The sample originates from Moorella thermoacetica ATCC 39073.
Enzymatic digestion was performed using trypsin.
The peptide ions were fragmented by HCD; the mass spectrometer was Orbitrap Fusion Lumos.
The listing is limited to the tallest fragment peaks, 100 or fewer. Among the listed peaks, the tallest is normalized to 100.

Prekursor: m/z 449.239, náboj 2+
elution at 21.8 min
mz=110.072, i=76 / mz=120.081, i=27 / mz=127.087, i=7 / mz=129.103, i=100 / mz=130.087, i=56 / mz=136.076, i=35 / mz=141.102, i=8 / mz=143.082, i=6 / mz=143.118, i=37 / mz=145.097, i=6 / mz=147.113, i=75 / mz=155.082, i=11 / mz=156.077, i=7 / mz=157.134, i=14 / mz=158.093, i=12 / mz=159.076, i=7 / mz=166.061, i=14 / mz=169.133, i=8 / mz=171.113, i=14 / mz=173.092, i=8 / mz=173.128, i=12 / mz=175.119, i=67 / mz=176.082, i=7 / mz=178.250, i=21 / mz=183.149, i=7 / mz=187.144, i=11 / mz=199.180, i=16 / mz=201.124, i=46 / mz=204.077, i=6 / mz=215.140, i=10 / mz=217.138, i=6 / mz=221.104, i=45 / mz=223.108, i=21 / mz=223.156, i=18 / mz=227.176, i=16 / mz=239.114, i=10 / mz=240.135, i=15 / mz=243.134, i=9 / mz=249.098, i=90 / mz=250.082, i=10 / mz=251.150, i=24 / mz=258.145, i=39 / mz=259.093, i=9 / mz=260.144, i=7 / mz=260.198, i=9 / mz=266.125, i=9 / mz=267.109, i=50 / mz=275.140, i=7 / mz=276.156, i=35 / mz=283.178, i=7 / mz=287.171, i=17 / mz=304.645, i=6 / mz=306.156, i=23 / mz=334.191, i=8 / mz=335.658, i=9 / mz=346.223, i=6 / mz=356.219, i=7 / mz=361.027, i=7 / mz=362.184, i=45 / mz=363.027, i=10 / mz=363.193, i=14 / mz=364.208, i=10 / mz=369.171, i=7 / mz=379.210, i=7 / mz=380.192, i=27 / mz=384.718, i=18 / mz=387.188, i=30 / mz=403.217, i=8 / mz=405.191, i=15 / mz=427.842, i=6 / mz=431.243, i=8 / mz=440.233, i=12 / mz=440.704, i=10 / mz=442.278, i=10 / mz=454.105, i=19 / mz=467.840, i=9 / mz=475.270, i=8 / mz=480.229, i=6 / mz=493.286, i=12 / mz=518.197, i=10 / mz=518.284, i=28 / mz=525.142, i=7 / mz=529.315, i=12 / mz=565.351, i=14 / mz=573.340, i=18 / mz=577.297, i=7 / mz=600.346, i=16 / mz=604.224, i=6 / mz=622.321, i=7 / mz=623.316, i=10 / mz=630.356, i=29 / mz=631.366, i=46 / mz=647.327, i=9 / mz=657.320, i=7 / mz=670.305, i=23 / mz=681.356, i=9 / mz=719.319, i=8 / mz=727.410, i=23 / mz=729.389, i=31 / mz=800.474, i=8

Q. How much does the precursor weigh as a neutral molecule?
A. Result 896.463 Da; calc: (m/z − 1.00728) × 2.

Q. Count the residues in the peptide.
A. It has 7 residues.

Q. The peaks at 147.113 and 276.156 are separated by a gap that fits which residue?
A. The gap amounts to 129.043; the matching residue is glutamate (E) at residue mass 129.043.

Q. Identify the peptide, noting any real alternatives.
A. EHLLEEK
Probability correct: 0.99

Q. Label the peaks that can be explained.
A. H immonium = 110.072 | y1-H2O = 129.103 | y1-NH3 = 130.087 | y1 = 147.113 | a2 = 239.114 | b2-H2O = 249.098 | y2-H2O = 258.145 | b2 = 267.109 | y2 = 276.156 | int. LLE = 356.219 | b3-H2O = 362.184 | b3 = 380.192 | y6 2+ = 384.718 | y3-H2O = 387.188 | prec-H2O 2+ = 440.233 | b4-H2O = 475.270 | y4 = 518.284 | b5 = 622.321 | y5 = 631.366

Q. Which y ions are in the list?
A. y1, y2, y4, y5 and y6.

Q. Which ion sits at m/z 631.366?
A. m/z 631.366 corresponds to y5, i.e. the last 5 residues (LLEEK), charge 1+.

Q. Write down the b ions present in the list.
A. b2, b3 and b5.

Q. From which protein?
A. Glycine--tRNA ligase beta subunit (glyS, Q2RKV5), residues 539 to 545 (not unique: other genes encoding it, 1).